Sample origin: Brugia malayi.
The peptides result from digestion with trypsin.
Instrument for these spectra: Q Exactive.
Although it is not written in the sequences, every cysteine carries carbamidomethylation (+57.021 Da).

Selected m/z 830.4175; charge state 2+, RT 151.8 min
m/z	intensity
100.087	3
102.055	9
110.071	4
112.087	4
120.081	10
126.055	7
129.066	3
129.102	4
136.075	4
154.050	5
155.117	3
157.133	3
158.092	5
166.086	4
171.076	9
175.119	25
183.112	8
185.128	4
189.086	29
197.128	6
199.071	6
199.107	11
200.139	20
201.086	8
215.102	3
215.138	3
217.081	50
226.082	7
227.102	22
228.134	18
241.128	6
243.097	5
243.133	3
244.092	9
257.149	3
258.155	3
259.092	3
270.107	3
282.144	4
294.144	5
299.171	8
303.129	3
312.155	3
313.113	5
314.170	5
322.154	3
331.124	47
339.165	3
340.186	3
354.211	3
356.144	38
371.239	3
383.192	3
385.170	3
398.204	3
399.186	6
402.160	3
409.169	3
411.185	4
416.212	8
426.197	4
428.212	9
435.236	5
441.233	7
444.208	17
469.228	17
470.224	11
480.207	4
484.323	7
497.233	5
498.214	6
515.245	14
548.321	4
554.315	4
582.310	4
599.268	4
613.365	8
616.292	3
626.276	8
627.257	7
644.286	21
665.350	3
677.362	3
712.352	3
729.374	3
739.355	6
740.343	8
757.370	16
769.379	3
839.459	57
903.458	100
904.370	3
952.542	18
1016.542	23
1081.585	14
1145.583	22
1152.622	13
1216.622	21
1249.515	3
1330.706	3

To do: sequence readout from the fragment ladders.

Precursor m/z = 830.4175, charge = 2+, neutral mass = 1658.820 Da.

From the C-terminus, the y series, with water plus one proton (19.018) as its origin:
y1 175.119: +156.101 = R
y2 322.154: +147.035 = M(+15.99)
y3 435.236: +113.082 = L/I
y4 548.321: +113.085 = L/I
y5 677.362: +129.041 = E
y7 903.458: +226.096 = a gap that may be E + P (this step gives no order)
y8 1016.542: +113.084 = L/I
y9 1145.583: +129.041 = E
y10 1216.622: +71.039 = A
Difference between MH+ and the last y ion: 443.21 = an unread stretch

The b series goes from the N-terminus, and its starting value is a proton (1.007):
b2 217.081: +216.074 = a gap that may be D + T, or E + S (this step gives no order)
b3 331.124: +114.043 = N
b4 444.208: +113.084 = L/I
b5 515.245: +71.037 = A
b6 644.286: +129.041 = E
b7 757.370: +113.084 = L/I

The steps fix {216.074}NLAEL{226.096}ELLM(+15.99)R, where a mass stands for residues that they leave open. Read L as L or I.

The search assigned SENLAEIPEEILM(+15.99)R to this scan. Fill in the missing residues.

The gap of 216.074 is SE, calculated 216.075.
The gap of 226.096 is PE, calculated 226.095.
Calculated mass 1658.819 Da; observed 1658.820 Da.

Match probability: 99%
Identified fragments:
mz,ion
175.119,y1
322.154,y2
435.236,y3
548.321,y4
677.362,y5
903.458,y7
1016.542,y8
1145.583,y9
1216.622,y10
665.350,y11++
217.081,b2
331.124,b3
444.208,b4
515.245,b5
644.286,b6
757.370,b7
158.092,y1-NH3
258.155,y2-CH4SO
371.239,y3-CH4SO
484.323,y4-CH4SO
613.365,y5-CH4SO
839.459,y7-CH4SO
952.542,y8-CH4SO
1081.585,y9-CH4SO
1152.622,y10-CH4SO
199.071,b2-H2O
313.113,b3-H2O
426.197,b4-H2O
497.233,b5-H2O
498.214,b5-NH3
626.276,b6-H2O
627.257,b6-NH3
739.355,b7-H2O
740.343,b7-NH3
189.086,a2
303.129,a3
416.212,a4
616.292,a6
729.374,a7
157.133,int. LA-CO
185.128,int. LA
199.107,int. PE-CO
200.139,int. NL-CO
201.086,int. AE
215.138,int. EI-CO
226.082,int. EN-H2O
227.102,int. PE
228.134,int. NL
243.133,int. EI
244.092,int. EN
259.092,int. EE
299.171,int. NLA
314.170,int. LAE
340.186,int. EIP
356.144,int. PEE
428.212,int. ENLA
469.228,int. EIPE
582.310,int. PEEIL
102.055,Imm-E
112.087,Imm-R-NH3